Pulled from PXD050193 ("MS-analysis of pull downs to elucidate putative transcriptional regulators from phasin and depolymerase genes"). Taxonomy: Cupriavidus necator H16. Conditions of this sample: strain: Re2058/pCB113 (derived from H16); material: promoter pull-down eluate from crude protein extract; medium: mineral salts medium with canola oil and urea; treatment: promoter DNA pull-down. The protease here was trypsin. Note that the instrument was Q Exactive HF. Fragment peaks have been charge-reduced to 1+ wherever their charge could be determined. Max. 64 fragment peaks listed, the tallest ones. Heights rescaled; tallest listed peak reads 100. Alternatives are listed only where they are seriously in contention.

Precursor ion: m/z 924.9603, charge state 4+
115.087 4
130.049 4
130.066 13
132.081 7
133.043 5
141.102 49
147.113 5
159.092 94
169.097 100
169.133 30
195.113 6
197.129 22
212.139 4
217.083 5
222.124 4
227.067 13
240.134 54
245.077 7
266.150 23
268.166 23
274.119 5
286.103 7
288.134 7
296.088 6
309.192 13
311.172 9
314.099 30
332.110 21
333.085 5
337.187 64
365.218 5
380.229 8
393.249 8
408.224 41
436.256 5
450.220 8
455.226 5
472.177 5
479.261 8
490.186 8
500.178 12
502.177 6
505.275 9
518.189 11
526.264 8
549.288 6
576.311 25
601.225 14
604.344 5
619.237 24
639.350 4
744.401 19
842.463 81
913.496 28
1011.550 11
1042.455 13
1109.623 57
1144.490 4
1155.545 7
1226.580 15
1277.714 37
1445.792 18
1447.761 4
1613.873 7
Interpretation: [Acetyl]-DSSWTPATANALC[Carbamidomethyl]DGALAPAAPAPAPAPVAPPVVSSEK
Estimated confidence: 0.40
Precursor neutral mass: 3695.812 Da
What each peak is:
a1	130.049
y2-NH3++	130.066
immonium C(cam)	133.043
internal PA-CO	141.102
y1	147.113
immonium W	159.092
internal PA	169.097
internal PV-CO	169.133
internal PP	195.113
internal PV	197.129
a2	217.083
b2-H2O	227.067
internal APA	240.134
b2	245.077
internal PAP	266.150
internal APV	268.166
internal SW	274.119
internal WT	288.134
internal APAA	311.172
b3-H2O	314.099
b3	332.110
internal C[Carbamidomethyl]DG	333.085
internal PAAP	337.187
internal PAPV	365.218
internal PPVV	393.249
internal PAAPA	408.224
internal PAPVA	436.256
y4	450.220
internal PATAN	455.226
b4-H2O	500.178
internal PAAPAP	505.275
b4	518.189
internal PATANA	526.264
y5	549.288
b5-H2O	601.225
b5	619.237
y13++	639.350
y8	842.463
y9	913.496
y11	1109.623
b11	1144.490
y13	1277.714
y15	1445.792
y17	1613.873